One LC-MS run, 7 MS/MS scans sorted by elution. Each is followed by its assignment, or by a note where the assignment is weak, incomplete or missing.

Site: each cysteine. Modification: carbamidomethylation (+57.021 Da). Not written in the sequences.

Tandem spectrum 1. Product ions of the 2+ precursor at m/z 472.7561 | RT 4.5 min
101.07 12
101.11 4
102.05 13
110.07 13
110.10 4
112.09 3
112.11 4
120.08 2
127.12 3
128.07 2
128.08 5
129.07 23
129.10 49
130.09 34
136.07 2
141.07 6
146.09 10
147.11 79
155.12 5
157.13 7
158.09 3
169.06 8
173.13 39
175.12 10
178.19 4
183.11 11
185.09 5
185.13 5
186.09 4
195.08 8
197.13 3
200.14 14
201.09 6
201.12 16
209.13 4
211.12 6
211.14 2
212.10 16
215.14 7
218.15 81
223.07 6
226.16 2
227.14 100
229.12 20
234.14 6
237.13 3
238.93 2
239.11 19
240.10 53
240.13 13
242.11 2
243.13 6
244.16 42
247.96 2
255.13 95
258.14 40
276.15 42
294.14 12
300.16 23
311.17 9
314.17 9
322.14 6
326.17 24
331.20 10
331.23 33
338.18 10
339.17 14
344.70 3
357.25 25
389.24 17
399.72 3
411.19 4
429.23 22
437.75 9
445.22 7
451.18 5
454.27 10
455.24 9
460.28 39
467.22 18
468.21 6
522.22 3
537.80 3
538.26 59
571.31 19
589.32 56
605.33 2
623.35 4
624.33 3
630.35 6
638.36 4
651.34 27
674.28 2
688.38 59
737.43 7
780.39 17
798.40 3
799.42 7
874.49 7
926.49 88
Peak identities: y1 +K (147.11), y2 +E (276.15), y3 +I (389.24), y4 +A (460.28), y5 +E (589.32), y6 +V (688.38), y6^2 (344.70), b7 (798.40), y1-18 (129.10), y1-17 (130.09), y2-18 (258.14), y5-18 (571.31), y7-17 (799.42), y7-18^2 (399.72), b2-18 (239.11), b2-17 (240.10), b3-18 (338.18), b3-17 (339.17), b4-18 (467.22), b4-17 (468.21), b5-18 (538.26), b6-18 (651.34), b7-18 (780.39), a1 (101.07), internal VEA (300.16), internal EAI (314.17), imm(K) (101.11), imm(E) (102.05)
Candidate peptides:
  QQVEAIEK 0.95
Cleavages seen: 6 of 7 | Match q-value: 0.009

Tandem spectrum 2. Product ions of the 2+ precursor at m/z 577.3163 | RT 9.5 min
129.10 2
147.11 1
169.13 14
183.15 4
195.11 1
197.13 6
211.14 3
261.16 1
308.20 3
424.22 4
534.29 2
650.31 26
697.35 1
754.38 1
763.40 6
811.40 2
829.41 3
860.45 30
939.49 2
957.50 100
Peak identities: none
Candidate peptides: unidentified

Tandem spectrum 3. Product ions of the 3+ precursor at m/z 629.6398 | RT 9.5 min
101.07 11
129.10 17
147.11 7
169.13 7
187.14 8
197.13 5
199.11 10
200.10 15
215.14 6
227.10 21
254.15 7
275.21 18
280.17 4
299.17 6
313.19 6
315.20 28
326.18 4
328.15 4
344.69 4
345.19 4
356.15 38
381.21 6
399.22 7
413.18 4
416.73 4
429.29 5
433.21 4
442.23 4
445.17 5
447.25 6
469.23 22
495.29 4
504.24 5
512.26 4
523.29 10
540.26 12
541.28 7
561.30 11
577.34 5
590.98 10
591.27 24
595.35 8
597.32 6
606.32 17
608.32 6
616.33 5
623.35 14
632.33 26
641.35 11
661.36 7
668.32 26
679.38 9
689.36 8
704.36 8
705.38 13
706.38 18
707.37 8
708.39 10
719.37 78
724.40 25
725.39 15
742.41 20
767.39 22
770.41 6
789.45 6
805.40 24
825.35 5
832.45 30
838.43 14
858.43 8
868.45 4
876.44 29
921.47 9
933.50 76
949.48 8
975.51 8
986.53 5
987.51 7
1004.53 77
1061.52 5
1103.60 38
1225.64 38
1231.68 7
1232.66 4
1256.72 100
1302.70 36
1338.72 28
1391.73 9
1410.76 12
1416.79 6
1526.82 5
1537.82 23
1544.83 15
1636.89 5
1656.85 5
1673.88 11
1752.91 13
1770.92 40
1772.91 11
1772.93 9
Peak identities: none
Candidate peptides: unidentified

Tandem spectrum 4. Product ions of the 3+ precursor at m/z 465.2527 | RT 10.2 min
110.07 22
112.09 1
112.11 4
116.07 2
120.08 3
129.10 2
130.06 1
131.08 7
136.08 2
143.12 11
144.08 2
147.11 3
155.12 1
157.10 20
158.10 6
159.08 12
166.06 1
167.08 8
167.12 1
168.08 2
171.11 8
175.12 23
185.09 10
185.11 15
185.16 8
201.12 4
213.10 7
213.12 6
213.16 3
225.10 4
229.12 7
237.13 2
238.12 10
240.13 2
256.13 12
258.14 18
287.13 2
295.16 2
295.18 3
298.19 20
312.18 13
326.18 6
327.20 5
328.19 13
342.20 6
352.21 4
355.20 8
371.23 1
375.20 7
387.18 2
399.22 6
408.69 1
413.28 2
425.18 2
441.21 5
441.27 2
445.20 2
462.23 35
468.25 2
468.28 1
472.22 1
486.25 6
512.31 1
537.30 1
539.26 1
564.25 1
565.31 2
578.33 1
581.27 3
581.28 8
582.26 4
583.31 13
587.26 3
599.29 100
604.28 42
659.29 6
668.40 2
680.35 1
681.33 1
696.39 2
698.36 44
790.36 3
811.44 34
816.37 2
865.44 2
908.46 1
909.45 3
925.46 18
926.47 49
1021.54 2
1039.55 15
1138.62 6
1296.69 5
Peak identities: y1 +R (175.12), y3 +AE (375.20), y4 +S (462.23), y5 +H (599.29), y6 +V (698.36), y7 +L (811.44), y8 +D (926.47), y9 +L (1039.55), y10 +V (1138.62), y12 +SA (1296.69), b2 +PS (185.09), b3 +A (256.13), b4 +V (355.20), b5 +L (468.28), b6 +D (583.31), b7 +L (696.39), y2-17 (287.13), y4-17 (445.20), y5-18 (581.28), y5-17 (582.26), y6-17 (681.33), y8-18 (908.46), y9-18 (1021.54), b2-18 (167.08), b3-18 (238.12), a2 (157.10), a4 (327.20), a7 (668.40), internal SA-28 (131.08), internal AV-28 (143.12), internal SA (159.08), internal AV (171.11), internal VL-28 (185.16), internal LD-28 (201.12), internal VL (213.16), internal HS (225.10), internal LD (229.12), internal VH (237.13), internal SAV-18 (240.13), internal SAV (258.14), internal VLD (328.19), internal LDL (342.20), internal SAVL (371.23), internal AVLD (399.22), internal HSAE (425.18), imm(H) (110.07), imm(R-17) (112.09)
Candidate peptides:
  PSAVLDLVHSAER 0.90
Cleavages seen: 11 of 12

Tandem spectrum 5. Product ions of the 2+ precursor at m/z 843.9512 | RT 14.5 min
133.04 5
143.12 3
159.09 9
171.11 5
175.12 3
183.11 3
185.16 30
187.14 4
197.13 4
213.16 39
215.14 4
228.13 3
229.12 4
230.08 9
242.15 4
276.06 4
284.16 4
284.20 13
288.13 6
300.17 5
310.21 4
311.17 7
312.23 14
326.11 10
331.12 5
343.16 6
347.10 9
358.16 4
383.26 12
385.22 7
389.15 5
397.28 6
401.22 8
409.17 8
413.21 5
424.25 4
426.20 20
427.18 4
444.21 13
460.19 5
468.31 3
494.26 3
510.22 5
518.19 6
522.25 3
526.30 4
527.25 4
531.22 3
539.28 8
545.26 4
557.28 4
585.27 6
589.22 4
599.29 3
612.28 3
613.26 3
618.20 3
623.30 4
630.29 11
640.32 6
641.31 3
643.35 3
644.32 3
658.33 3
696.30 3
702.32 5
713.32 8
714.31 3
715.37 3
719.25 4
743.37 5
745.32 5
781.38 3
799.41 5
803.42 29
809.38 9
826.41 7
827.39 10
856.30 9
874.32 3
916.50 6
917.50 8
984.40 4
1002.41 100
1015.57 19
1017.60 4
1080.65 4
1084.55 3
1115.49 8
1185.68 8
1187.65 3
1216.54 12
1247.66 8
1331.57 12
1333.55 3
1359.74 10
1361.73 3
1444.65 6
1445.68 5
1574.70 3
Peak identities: none
Candidate peptides: unknown

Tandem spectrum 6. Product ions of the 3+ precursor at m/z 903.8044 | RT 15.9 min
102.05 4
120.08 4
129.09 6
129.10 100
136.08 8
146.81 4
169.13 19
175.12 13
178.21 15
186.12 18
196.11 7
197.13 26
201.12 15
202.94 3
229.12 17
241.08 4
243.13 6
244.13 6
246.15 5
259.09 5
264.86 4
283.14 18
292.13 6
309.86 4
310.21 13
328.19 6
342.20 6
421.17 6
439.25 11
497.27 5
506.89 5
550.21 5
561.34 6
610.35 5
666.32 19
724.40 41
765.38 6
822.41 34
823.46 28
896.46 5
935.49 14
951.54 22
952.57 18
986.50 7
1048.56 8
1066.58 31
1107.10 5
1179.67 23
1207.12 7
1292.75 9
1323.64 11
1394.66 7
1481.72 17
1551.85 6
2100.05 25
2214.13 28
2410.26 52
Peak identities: y1 +R (175.12), y5 (561.34), y6 +Y (724.40), y7 +V (823.46), y8 +K (951.54), y9 +D (1066.58), y10 +L (1179.67), y11 +L (1292.75), y17 (2100.05), b5 (497.27), b6 +I (610.35), b14^2 (822.41), y9-18 (1048.56), b3-18 (283.14), internal PVI (310.21), internal EYQ (421.17), internal PVIE (439.25), imm(E) (102.05), imm(Y) (136.08)
Candidate peptides:
  DGKPVIEYQEEELLDKVYSSVLR 0.90
Cleavages seen: 10 of 22 | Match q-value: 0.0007

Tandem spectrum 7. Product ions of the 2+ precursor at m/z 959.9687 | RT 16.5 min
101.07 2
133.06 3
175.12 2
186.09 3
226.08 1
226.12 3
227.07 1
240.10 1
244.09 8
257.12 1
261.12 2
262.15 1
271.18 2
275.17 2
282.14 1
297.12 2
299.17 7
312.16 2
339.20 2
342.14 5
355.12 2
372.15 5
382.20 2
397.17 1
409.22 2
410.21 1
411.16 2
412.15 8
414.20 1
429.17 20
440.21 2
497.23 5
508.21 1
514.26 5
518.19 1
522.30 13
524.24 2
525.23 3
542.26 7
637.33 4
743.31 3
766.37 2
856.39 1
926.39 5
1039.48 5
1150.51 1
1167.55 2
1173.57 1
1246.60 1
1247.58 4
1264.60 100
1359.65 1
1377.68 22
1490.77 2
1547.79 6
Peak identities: y1 +R (175.12), y2 +S (262.15), y3 +F (409.22), y4 +L (522.30), y5 +D (637.33), y6 +E (766.37), y7 +C (926.39), y8 +L (1039.48), y9 +Q (1167.55), y10 +P (1264.60), y11 +I (1377.68), y12 +I (1490.77), y13 +G (1547.79), b2 +DQ (244.09), b3 +Q (372.15), b4 +G (429.17), b5 +I (542.26), y9-17 (1150.51), y10-17 (1247.58), b2-18 (226.08), b2-17 (227.07), b3-17 (355.12), b4-18 (411.16), b4-17 (412.15), b5-18 (524.24), b5-17 (525.23), a5 (514.26), internal QG (186.09), internal PQ (226.12), internal QQ (257.12), internal QGI (299.17), internal IPQ (339.20), internal LCED (518.19), internal PQLCED (743.31), imm(Q) (101.07)
Candidate peptides:
  DQQGIIPQLCEDLFSR 0.99
Cleavages seen: 14 of 15 | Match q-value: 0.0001

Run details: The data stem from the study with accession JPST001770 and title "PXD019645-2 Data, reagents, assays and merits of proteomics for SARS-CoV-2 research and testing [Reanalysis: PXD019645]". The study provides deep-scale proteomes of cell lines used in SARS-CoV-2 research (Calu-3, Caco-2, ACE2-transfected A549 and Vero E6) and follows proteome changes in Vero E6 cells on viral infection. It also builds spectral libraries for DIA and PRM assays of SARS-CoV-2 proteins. Proteins were cut into peptides with trypsin. Source instrument: Orbitrap Fusion Lumos.